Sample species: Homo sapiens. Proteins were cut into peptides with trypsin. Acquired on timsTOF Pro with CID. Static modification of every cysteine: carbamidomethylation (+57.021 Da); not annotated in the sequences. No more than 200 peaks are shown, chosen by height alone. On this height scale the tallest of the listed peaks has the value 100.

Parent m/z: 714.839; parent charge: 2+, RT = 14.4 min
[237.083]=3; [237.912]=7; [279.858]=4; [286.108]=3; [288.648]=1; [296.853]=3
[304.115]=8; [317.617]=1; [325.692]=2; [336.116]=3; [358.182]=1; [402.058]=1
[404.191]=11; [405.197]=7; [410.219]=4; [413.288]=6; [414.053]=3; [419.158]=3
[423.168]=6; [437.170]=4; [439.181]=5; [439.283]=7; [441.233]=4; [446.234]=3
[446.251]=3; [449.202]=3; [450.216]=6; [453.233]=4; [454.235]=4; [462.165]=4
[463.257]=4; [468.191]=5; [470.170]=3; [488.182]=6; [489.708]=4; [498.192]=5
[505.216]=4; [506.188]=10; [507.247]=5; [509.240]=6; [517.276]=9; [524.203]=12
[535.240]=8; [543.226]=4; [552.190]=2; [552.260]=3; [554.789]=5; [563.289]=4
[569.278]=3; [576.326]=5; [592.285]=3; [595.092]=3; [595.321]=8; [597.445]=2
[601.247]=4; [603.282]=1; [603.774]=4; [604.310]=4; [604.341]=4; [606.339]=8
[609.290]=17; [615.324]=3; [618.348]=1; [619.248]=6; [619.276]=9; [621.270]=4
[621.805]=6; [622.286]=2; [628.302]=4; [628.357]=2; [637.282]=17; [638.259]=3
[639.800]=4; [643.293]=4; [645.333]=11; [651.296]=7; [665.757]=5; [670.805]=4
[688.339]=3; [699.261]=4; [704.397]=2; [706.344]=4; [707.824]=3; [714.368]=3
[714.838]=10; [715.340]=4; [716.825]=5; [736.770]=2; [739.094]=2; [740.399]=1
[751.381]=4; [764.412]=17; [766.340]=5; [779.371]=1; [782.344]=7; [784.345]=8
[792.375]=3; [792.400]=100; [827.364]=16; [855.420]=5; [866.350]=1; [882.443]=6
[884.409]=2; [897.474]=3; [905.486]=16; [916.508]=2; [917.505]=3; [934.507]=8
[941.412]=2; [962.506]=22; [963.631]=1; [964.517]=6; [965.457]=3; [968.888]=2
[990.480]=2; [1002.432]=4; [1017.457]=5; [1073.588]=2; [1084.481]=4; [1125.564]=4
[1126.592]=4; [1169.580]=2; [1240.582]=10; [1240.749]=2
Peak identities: 404.19 [y3 +NS(+27.99)R] | 517.28 [y4 +I] | 645.33 [y5 +Q] | 792.40 [y6 +F] | 905.49 [y7 +I] | 962.51 [y8 +G] | 1125.56 [y9 +Y] | 563.29 [y9^2] | 1240.58 [y10 +D] | 304.12 [b3 +STD] | 524.20 [b5 +YG] | 637.28 [b6 +I] | 784.35 [b7 +F] | 628.30 [y5-NH3] | 286.11 [b3-H2O] | 506.19 [b5-H2O] | 619.28 [b6-H2O] | 766.34 [b7-H2O] | 609.29 [a6] | 714.84 [precursor^2] | 437.17 [internal TDYG] | 449.20 [internal DYGI] | 405.20 [y3 M+1] | 715.34 [precursor^2 M+1]
Matches:
1. STDYGIFQINS(+27.99)R [probable]
Modified residues: formylation on S11; Elemental formula: C62H93N17O22; Calculated mass: 1427.6681 Da; Intensity explained: 43%; Source protein: Lysozyme C (LYZ, P61626); Organism: Homo sapiens